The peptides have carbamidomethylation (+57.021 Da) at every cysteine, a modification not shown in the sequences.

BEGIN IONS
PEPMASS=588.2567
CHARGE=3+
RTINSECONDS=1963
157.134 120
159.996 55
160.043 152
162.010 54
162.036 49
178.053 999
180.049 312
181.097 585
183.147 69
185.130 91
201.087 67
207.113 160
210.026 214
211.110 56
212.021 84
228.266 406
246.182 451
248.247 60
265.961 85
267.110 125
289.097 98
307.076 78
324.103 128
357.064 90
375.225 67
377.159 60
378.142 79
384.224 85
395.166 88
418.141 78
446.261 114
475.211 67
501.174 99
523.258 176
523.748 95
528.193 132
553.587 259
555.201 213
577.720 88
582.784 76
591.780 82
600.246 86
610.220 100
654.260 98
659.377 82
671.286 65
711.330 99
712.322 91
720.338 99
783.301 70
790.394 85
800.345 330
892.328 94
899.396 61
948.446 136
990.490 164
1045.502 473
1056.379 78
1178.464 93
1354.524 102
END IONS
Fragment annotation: 246.18 is y(2) +VK, 375.23 is y(3) +E, 446.26 is y(4) +A, 659.38 is y(6) +NV, 948.45 is y(8) +CE, 1045.50 is y(9) +P, 523.26 is y(9) 2+, 591.78 is y(10) 2+ +H, 720.34 is y(12) 2+ +QE, 800.35 is y(13) 2+ +C, 324.10 is b(2) +YC, 582.78 is y(10)-H2O 2+, 711.33 is y(12)-H2O 2+, 418.14 is int CQE, 555.20 is int CQEH, 600.25 is int PCENV, 671.29 is int PCENVA
Top hit: YCQEHPCENVAEVK
ID confidence: 0.99
Mods: only the fixed ones
Molecular formula: C73H111N21O26S2
Matched intensity: 31%
Bonds covered: 9 of 13
Precursor neutral mass: 1761.748 Da
Order taken from the database: Q3-E4, C7-E8, N9-V10, V13-K14

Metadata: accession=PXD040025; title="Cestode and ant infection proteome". Sampled organism(s): Temnothorax nylanderi. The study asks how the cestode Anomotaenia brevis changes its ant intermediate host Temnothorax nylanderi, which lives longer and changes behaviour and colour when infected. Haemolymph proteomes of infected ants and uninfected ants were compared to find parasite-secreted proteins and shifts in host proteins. Haemolymph in ammonium bicarbonate, reduced (DTT), alkylated (iodoacetamide), LysC/trypsin digested, C18 StageTip; nanoLC 50 cm C18, 90 min gradient, Orbitrap Exploris 480 Top20 DDA with HCD. Protease: trypsin. Frag. method: HCD.